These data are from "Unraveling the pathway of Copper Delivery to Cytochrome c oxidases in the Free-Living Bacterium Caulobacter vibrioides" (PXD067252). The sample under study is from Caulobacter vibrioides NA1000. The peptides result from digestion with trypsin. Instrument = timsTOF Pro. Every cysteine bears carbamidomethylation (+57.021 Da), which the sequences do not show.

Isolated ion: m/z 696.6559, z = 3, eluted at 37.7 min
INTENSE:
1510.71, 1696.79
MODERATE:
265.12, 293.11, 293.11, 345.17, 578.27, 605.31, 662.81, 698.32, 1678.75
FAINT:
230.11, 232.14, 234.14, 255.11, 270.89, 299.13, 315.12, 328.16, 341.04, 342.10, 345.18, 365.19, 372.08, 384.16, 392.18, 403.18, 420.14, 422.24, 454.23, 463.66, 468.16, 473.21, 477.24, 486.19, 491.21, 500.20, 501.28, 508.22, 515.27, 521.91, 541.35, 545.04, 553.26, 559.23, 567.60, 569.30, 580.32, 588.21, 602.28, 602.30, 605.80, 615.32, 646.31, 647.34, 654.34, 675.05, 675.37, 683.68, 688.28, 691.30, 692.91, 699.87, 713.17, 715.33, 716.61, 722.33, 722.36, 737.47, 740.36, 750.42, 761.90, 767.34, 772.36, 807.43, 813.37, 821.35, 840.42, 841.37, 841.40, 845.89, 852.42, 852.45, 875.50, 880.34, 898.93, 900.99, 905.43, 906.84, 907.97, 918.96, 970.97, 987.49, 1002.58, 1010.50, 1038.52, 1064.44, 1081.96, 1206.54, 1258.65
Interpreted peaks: 232.14 y2 +GR, 515.27 y5 +PAD, 602.28 y6 +S, 852.42 y8 +LH, 477.24 y9++ +T, 605.31 y12++ +GAQ, 662.81 y13++ +D, 1510.71 y14 +W, 1696.79 y15 +W, 293.11 b2 +EY, 392.18 b3 +V, 578.27 b4 +W, 722.33 y7-NH3, 1678.75 y15-H2O, 970.97 y17-H2O++, 265.12 a2, 230.11 QT internal
Peptide: EYVWWDGAQTLHSPADGR (99%)
Molecular formula: C94H130N26O29; Error: -1.8 ppm; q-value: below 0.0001; Protein: TonB-dependent receptor (CCNA_01859, A0A0H3C8C8); Stretches of unproven order: E1-Y2, G7-Q9, L11-H12, P14-D16, G17-R18